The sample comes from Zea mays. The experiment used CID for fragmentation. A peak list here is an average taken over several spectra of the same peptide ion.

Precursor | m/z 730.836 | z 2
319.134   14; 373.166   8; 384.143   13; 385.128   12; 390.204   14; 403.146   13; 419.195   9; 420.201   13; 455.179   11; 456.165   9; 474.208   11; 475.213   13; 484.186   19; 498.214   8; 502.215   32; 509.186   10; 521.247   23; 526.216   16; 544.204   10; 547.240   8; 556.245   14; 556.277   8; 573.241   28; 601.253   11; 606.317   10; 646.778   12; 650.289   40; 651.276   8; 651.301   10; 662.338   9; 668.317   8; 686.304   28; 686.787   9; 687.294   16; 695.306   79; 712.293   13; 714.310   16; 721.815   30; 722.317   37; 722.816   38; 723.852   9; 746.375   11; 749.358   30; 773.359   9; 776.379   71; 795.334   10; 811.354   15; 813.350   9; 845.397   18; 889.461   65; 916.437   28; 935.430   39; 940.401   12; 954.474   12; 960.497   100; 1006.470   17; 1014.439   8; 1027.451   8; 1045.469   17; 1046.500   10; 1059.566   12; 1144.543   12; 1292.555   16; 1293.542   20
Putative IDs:
1) APNGDAWVQ[Deamidated]TTDGK, probability 0.99
PTMs: deamidation on Q9
Formula: C62H93N17O24
Theoretical neutral mass: 1459.6579 Da
Matched intensity: 42%
Cleavages seen: 8 of 13
Residues whose order the peaks leave open: N3-D5, T11-K14
Labelled peaks:
ion	m/z
internal PNGD	384.143
y4	420.201
b5	455.179
b6-NH3	509.186
y5	521.247
b6	526.216
y12²⁺	646.778
y6	650.289
y6 13C	651.301
y13-H2O²⁺	686.304
y13-NH3²⁺	686.787
y13²⁺	695.306
b7	712.293
parent-H2O²⁺	721.815
parent-NH3²⁺	722.317
parent-NH3²⁺ 13C	722.816
y7	749.358
b8	811.354
y8	935.430
b9	940.401
y9	1006.470
y12	1292.555
y12 13C	1293.542